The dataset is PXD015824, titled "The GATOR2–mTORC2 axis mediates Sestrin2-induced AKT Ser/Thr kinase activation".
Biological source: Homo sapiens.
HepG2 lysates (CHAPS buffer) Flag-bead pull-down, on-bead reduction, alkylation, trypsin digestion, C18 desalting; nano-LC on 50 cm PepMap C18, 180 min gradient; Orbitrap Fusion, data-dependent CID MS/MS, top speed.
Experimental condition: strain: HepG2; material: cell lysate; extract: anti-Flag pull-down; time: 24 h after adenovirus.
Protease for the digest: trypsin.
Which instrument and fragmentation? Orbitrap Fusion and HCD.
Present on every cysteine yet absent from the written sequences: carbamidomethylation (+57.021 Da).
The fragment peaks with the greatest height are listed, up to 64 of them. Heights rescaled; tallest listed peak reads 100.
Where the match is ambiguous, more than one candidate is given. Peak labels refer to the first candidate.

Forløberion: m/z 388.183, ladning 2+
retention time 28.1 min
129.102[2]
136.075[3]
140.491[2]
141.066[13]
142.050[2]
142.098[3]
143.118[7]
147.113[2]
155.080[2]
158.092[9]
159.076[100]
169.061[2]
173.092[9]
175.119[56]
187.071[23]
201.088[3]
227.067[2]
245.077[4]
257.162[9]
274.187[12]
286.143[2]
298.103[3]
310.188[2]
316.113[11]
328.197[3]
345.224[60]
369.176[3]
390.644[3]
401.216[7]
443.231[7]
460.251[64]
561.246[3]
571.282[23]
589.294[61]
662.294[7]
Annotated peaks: 175.119: y1 +R, 274.187: y2 +V, 345.224: y3 +A, 460.251: y4 +D, 589.294: y5 +E, 187.071: b2 +DA, 316.113: b3 +E, 158.092: y1-NH3, 257.162: y2-NH3, 328.197: y3-NH3, 571.282: y5-H2O, 286.143: y5-H2O++, 169.061: b2-H2O, 298.103: b3-H2O, 159.076: a2, 173.092: internal-AE-CO, 201.088: internal-AE, 227.067: internal-ED-H2O, 245.077: internal-ED
Peptide call: DAEDAVR 99%
Molecular formula: C30H50N10O14
Theoretical neutral mass: 774.3508 Da
Explained intensity: 87%
Cleavages seen: 5 of 6
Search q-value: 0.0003
Neutral mass: 774.351 Da